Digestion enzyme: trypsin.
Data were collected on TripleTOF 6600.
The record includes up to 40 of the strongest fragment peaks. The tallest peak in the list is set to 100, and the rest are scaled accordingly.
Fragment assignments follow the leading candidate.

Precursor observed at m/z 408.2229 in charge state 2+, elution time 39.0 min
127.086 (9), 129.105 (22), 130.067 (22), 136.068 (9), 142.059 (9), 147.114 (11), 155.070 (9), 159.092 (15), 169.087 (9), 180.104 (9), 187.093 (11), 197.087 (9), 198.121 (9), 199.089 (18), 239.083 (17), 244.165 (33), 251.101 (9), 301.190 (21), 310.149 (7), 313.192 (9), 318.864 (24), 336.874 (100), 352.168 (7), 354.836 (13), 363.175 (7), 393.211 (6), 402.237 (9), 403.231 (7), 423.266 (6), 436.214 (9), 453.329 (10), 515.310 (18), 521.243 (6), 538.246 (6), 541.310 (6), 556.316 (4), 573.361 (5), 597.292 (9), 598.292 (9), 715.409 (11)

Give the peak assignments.
147.114 = y1 +K, 244.165 = y2 +P, 301.190 = y3 +G, 402.237 = y4 +T, 159.092 = immonium W

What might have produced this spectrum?
1) NWLTGPK: 99%